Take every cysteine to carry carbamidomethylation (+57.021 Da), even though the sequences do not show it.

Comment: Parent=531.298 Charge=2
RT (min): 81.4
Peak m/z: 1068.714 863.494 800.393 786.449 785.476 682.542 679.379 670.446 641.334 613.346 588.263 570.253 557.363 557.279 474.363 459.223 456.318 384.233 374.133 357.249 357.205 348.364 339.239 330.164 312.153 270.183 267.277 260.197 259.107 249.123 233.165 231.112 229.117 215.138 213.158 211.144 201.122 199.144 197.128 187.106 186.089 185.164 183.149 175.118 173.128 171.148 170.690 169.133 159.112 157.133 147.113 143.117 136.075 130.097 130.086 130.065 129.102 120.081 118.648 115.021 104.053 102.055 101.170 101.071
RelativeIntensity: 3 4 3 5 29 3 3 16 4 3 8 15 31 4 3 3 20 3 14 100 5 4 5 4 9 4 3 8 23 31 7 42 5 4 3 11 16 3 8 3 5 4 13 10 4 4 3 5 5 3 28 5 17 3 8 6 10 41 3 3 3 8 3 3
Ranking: {"EFDLTVPLK": "99%"}
Calculated monoisotopic mass: 1060.5805 Da
Explained intensity: 70%
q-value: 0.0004
Order not shown by the fragments: E1-F2
Fragment annotation:
102.055	a1
120.081	imm F
129.102	y1-H2O
130.086	y1-NH3
147.113	y1
169.133	internal-VP-CO
173.128	internal-TV-CO
183.149	internal-PL-CO
197.128	internal-VP
201.122	internal-TV
211.144	internal-PL
215.138	internal-LT
229.117	internal-DL
249.123	a2
259.107	b2-H2O
260.197	y2
270.183	y5-H2O^2
312.153	internal-DLT-H2O
330.164	internal-DLT
339.239	y3-H2O
357.249	y3
374.133	b3-H2O
384.233	y7-H2O^2
456.318	y4
557.363	y5
588.263	b5-H2O
670.446	y6
785.476	y7

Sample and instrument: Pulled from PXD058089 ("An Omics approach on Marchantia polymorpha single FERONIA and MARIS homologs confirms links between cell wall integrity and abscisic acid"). This one is from Marchantia polymorpha. Conditions of this sample: run type: fraction series; material: thallus with rhizoids; pooled conditions: Tak-1, Tak-2, Mpfer-1, Mpmri-1; extract: strong cation exchange fractionation; fraction: SCX fraction 6. Peptides were generated by digestion with trypsin. The spectra come from Q Exactive Plus, and fragmentation was by HCD.